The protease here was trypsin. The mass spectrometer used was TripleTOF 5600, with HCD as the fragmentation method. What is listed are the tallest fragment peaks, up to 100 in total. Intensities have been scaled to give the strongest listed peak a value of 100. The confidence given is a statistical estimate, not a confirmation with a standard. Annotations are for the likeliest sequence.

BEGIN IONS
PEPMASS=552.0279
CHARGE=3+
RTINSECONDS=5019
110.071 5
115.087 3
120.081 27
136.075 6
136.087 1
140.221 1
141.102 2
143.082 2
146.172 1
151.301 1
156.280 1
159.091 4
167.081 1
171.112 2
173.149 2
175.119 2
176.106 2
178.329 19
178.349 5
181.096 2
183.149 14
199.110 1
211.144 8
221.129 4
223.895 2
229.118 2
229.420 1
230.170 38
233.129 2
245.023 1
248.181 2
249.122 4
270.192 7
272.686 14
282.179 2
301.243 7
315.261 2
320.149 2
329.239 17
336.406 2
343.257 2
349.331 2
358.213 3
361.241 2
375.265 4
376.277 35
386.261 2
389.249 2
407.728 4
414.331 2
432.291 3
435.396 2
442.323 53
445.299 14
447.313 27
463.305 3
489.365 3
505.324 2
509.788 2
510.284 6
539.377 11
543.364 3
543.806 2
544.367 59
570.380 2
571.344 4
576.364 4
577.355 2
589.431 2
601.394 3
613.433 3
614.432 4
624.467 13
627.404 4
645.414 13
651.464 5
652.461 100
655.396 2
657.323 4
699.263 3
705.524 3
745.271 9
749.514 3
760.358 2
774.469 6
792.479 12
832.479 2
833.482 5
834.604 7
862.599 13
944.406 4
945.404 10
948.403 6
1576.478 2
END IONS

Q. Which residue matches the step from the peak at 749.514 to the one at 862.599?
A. Subtraction gives 113.085, which matches the residue mass of leucine or isoleucine (L/I) (113.084).

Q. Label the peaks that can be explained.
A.
y1 +K(tmt)	376.28
y2 +A	447.31
y3 +P	544.37
y3(2+)	272.69
y4 +T	645.41
y5 +F	792.48
b1 +(tmt)-V	329.24
b2 +L	442.32
b3 +P	539.38
b4 +L	652.46
b5 +P	749.51
b6 +I	862.60
y4-H2O	627.40
y5-H2O	774.47
a1	301.24
a2	414.33
a4	624.47
a6	834.60
int(TP-CO)	171.11
int(TP-H2O)	181.10
int(LP-CO)	183.15
int(TP)	199.11
int(LP)	211.14
int(FT-CO)	221.13
int(FT)	249.12
int(PIF)	358.21
immonium F	120.08
whole tag	230.17

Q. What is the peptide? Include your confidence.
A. {"(tmt)-VLPLPIFTPAK(tmt)": 0.99}